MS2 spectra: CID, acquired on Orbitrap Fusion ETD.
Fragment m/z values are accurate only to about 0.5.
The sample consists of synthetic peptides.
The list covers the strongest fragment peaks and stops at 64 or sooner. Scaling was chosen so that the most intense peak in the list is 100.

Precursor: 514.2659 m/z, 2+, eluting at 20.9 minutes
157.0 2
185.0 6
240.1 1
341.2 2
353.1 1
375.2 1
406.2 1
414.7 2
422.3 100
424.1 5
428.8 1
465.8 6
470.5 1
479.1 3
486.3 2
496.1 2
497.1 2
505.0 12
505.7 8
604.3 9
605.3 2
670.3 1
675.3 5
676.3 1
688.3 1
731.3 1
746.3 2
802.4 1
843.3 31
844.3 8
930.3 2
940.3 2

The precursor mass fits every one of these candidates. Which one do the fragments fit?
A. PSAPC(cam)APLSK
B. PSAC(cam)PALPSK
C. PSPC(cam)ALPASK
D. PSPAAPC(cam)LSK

Which one? D, PSPAAPC(cam)LSK. Compare the matched b and y ions: 7 for A, 5 for B, 6 for C and 10 for D.

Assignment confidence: 99%
Labelled peaks:
422.3 y8^2+
843.3 y8
505.0 prec-18^2+
604.3 y5
844.3 y8 M+1
185.0 b2
465.8 y9^2+
424.1 b5
675.3 y6
746.3 y7
157.0 a2
605.3 y5 M+1
353.1 b4
676.3 y6 M+1
406.2 b5-18